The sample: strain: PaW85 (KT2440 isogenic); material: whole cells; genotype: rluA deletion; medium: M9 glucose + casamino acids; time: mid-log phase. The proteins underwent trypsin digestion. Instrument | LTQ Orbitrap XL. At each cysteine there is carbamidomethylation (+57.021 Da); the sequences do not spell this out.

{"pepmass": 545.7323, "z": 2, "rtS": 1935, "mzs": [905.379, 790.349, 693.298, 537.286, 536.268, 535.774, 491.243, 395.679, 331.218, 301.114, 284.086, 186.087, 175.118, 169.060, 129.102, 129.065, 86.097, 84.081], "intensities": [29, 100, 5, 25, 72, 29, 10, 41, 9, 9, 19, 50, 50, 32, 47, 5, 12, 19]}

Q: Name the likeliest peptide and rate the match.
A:
1. GQDPSDQGMR (prob. 99%)

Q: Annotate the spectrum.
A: 169.060 is b2-NH3, 175.118 is y1, 186.087 is b2, 284.086 is b3-NH3, 301.114 is b3, 395.679 is y7^2+, 491.243 is y4, 693.298 is y6, 790.349 is y7, 905.379 is y8